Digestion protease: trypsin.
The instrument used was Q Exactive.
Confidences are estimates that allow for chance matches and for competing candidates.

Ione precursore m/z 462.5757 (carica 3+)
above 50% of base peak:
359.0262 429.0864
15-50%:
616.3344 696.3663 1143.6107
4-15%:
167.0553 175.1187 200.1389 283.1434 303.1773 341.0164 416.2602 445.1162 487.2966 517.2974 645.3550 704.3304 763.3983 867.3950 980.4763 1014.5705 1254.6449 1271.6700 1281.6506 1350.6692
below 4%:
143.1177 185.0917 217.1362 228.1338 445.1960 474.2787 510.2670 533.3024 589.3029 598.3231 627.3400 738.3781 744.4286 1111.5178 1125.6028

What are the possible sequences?
* NQERLEEALQR	99%

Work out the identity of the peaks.
175.1187,y1
303.1773,y2
416.2602,y3
487.2966,y4
598.3231,y5-H2O
616.3344,y5
627.3400,y10-H2O++
1014.5705,y8
1125.6028,y9-H2O
1143.6107,y9
1254.6449,y10-NH3
1271.6700,y10